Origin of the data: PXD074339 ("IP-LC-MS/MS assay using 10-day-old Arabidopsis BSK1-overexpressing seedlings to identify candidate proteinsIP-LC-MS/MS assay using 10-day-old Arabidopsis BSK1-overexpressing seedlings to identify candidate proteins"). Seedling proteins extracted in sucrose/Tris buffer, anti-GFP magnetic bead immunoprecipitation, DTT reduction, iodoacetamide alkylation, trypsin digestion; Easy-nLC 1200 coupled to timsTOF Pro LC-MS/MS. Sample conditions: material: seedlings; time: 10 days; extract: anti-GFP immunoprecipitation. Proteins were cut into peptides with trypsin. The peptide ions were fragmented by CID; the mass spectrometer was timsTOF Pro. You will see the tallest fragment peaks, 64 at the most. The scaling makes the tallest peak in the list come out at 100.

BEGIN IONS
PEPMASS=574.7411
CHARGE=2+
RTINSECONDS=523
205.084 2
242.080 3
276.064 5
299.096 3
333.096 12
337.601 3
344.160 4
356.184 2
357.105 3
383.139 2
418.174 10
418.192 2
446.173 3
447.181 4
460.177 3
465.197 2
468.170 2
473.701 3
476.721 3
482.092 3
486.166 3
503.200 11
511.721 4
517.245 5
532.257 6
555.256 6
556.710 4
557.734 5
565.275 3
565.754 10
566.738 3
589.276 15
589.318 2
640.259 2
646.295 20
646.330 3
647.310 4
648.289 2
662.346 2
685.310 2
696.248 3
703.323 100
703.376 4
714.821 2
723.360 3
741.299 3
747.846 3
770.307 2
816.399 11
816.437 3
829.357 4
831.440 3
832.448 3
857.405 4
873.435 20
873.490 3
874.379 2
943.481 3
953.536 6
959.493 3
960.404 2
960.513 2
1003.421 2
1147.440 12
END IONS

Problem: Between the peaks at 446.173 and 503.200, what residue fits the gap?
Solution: That is a gap of 57.027, so it matches glycine (G) (residue mass 57.021).

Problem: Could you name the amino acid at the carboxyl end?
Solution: R, arginine.

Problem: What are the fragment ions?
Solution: {"532.257": "y6", "589.276": "y7", "646.295": "y8", "703.323": "y9", "816.399": "y10", "873.435": "y11", "276.064": "b2", "446.173": "b4", "503.200": "b5", "344.160": "y3-NH3", "685.310": "y9-H2O", "770.307": "b10-H2O"}

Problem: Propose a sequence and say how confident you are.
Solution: DC(+57.02)GIGGGGGGGER (99%)

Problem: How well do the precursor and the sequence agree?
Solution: Calculated m/z: 574.7411; error: 0.0 ppm.

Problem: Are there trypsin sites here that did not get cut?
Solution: It has none.

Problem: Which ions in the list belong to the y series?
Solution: y6, y7, y8, y9, y10 and y11.